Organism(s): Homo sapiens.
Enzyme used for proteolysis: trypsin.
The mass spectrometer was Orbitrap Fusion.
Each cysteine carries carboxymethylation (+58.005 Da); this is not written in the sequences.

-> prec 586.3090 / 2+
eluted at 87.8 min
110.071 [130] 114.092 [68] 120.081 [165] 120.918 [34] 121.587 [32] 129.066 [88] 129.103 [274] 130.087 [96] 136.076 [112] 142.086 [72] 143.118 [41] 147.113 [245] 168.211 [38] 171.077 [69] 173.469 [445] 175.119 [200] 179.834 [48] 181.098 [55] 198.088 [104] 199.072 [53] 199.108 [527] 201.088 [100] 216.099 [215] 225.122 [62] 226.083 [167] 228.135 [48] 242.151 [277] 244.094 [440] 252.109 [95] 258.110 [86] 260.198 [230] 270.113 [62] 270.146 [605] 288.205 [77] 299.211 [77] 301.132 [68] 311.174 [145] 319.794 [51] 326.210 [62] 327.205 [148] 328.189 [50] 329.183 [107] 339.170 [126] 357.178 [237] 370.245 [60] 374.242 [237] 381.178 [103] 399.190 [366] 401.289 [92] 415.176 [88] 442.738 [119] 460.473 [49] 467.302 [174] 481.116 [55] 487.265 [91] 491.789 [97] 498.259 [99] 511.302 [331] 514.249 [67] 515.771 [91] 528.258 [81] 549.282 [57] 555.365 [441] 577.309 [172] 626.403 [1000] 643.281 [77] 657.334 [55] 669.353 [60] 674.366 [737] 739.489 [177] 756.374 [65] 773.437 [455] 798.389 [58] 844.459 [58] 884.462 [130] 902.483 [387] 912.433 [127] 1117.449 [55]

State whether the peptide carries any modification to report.
Yes. Modification entry: formylation on the N-terminus.

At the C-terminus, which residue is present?
Lysine, written K.

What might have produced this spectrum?
[+27.9949]-IGAEVYHNLK (fairly confident, 90%)

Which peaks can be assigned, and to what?
674.366 = y5, 270.146 = b3, 199.108 = b2, 773.437 = y6, 902.483 = y7, 399.190 = b4, 511.302 = y4, 242.151 = a3, 129.103 = y1-H2O, 147.113 = y1, 357.178 = GAEV internal, 374.242 = y3, 260.198 = y2, 577.309 = p-H2O++, 110.071 = imm(H), 884.462 = y7-H2O, 912.433 = b8, 442.738 = y7-H2O++, 136.076 = imm(Y), 381.178 = b4-H2O, 201.088 = AE internal, 498.259 = b5, 130.087 = y1-NH3, 252.109 = HN internal, 515.771 = y9++, 487.265 = y8++, 129.066 = GA internal, 415.176 = YHN internal, 258.110 = GAE internal, 528.258 = YHNL internal, 142.086 = b1, 114.092 = a1, 301.132 = YH internal, 798.389 = b7, 181.098 = b2-H2O, 657.334 = y5-NH3, 228.135 = NL internal

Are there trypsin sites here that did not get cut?
None present.

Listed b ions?
b1, b2, b3, b4, b5, b7 and b8.

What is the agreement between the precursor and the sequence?
The error is +0.1 ppm, given a calculated m/z of 586.3089.

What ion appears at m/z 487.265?
m/z 487.265 = y8++; the last 8 residues (AEVYHNLK), charge 2+.